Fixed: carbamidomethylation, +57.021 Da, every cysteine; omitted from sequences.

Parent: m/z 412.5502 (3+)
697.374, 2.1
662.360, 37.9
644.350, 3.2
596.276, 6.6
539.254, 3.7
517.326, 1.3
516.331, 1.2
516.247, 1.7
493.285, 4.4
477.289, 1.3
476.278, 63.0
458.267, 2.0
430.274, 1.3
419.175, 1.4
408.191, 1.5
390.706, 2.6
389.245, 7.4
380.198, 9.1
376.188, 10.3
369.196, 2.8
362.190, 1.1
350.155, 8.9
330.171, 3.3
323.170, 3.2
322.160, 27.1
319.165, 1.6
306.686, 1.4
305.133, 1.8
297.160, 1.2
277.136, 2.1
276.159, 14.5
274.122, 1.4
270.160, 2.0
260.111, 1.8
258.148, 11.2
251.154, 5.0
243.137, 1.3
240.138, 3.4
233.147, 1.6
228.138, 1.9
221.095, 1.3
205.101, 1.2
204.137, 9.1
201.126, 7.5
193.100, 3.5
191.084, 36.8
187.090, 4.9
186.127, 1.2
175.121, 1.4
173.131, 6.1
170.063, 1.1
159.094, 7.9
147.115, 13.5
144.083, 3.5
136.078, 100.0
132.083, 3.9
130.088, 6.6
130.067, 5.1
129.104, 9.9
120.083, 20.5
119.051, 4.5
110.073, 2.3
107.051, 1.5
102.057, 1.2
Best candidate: LHELFGYGDGK
Est. probability: 0.90
Chemical formula: C57H82N14O17
Precursor mass error: +24.7 ppm
Matched intensity: 40%
Bonds covered: 9 of 10
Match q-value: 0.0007
Source protein: Mannose-6-phosphate isomerase (manA, A0A1D2LZA3)
Protein's organism: Brochothrix thermosphacta
Observed mass: 1234.629 Da
Order taken from the database: L1-H2
Fragment annotation: immonium E = 102.057; immonium H = 110.073; immonium F = 120.083; y1-H2O = 129.104; y1-NH3 = 130.088; immonium Y = 136.078; y1 = 147.115; y2-H2O = 186.127; y2 = 204.137; b2 = 251.154; y3 = 319.165; b3-H2O = 362.190; y4 = 376.188; b3 = 380.198; b4 = 493.285; y5 = 539.254; y6 = 596.276; b6 = 697.374

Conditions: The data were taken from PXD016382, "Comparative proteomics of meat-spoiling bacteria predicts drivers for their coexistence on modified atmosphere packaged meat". Conditions of this sample: material: bacterial cells; medium: meat simulation medium; time: exponential growth phase. Digestion: trypsin. Run on Q Exactive HF-X, fragmented with HCD.